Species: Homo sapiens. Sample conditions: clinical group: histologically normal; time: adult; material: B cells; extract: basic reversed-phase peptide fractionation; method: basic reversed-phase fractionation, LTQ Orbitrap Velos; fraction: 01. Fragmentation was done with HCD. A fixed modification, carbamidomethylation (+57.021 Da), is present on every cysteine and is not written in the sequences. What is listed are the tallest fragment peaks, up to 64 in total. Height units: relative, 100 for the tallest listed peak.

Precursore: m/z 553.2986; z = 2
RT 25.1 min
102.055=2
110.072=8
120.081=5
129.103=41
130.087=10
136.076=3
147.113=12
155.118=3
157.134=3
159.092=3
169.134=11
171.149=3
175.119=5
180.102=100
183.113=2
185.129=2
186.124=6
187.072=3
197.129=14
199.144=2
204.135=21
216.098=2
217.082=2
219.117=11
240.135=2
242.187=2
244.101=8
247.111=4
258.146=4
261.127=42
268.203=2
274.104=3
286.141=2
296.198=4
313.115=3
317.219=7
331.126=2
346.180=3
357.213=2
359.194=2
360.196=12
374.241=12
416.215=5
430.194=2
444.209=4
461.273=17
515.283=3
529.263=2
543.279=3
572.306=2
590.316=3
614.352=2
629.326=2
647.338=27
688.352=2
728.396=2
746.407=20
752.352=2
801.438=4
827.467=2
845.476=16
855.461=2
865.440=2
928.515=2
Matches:
* LM(+15.99)VVGESGLGK (99%)
Theoretical neutral mass: 1104.5849 Da | Precursor error: -2.0 ppm | Bonds covered: 9 of 10
Fragment ions:
ion	m/z
b2	261.127
y1-H2O	129.103
y7	647.338
y2	204.135
y8	746.407
y5	461.273
y9	845.476
b2-CH4SO	197.129
y4	374.241
y1	147.113
b3	360.196
int(M(+15.99)V-CO)	219.117
y1-NH3	130.087
y3	317.219
y2-H2O	186.124
int(M(+15.99)V)	247.111
int(SGL)	258.146
b3-CH4SO	296.198
int(M(+15.99)VV)	346.180
int(VV-CO)	171.149
y6	590.316
int(GE)	187.072
int(GES)	274.104
y10-CH4SO	928.515
y7-H2O	629.326
int(GESG)	331.126
imm E	102.055
y8-H2O	728.396
int(VGE)	286.141
y4-NH3	357.213
int(SGL-H2O)	240.135
int(ES)	217.082
y6-H2O	572.306
y9-H2O	827.467
int(VV)	199.144